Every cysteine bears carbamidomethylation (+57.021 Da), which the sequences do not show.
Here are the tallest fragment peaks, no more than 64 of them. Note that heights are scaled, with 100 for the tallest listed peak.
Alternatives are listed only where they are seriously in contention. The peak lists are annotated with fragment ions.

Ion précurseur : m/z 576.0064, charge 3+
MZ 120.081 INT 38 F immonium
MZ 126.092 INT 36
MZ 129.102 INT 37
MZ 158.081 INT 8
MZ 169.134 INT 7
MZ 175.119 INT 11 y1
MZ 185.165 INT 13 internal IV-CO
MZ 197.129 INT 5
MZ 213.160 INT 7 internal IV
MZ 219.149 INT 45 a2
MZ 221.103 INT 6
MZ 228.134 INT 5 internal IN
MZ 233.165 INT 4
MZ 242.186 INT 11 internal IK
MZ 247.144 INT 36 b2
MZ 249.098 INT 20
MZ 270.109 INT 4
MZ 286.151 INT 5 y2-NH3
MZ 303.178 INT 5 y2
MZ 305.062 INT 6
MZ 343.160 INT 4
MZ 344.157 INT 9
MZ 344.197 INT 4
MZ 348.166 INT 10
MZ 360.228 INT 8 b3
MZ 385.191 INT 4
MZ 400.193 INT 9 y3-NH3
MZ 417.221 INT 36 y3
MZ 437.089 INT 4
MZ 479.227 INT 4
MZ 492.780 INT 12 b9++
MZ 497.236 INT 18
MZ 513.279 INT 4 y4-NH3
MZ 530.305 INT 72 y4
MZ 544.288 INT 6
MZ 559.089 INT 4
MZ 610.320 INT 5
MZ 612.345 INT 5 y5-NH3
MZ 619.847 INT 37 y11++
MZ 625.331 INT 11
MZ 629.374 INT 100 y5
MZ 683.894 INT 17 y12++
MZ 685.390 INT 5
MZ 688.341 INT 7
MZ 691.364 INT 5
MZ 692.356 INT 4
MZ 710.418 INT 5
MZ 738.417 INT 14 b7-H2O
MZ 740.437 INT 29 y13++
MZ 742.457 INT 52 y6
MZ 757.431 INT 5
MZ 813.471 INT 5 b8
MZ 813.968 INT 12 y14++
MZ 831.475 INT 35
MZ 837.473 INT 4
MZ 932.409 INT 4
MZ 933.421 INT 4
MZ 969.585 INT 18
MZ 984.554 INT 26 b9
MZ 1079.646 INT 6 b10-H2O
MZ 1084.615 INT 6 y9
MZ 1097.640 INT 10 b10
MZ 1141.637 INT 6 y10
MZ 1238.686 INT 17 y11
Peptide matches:
#1 VFIKPGNGK[+43.0058]IVINQR | fairly high, 90%
Mods: carbamylation on K9
Calculated monoisotopic mass: 1725.0050 Da
Precursor mass error: -4.4 ppm
Share of listed intensity explained: 68%
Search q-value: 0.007
Residues whose order the peaks leave open: N7-G8

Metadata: Experimental condition: method: data-dependent acquisition. Proteins were proteolysed with trypsin. Fragmentation was done with HCD.